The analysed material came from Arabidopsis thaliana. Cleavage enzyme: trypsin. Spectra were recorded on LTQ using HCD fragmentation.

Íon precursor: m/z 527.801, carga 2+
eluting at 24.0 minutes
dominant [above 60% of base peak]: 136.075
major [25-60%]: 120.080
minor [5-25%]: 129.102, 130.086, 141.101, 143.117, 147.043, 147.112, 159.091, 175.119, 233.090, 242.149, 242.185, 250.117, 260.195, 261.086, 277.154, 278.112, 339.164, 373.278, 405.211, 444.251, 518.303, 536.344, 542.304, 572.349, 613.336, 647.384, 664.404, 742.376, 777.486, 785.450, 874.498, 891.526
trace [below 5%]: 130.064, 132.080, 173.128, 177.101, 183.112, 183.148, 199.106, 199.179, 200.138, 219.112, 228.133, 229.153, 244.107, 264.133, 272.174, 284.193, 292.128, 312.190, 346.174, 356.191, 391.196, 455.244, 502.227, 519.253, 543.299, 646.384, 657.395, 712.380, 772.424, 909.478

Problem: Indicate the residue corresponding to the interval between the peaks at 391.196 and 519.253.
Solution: Peak-to-peak difference 128.057; matches glutamine (Q), residue mass 128.059.

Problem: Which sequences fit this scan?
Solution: YNLQYLLK, probability 0.99

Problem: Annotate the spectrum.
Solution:
147.112  y1 +K
260.195  y2 +L
373.278  y3 +L
536.344  y4 +Y
664.404  y5 +Q
777.486  y6 +L
891.526  y7 +N
278.112  b2 +YN
391.196  b3 +L
519.253  b4 +Q
129.102  y1-H2O
130.086  y1-NH3
242.185  y2-H2O
874.498  y7-NH3
261.086  b2-NH3
502.227  b4-NH3
250.117  a2
200.138  internal-NL-CO
228.133  internal-NL
242.149  internal-LQ
264.133  internal-QY-CO
277.154  internal-YL
292.128  internal-QY
356.191  internal-NLQ
405.211  internal-LQY
136.075  immonium Y

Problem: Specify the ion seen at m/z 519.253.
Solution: m/z 519.253 corresponds to b4, i.e. the first 4 residues (YNLQ), charge 1+.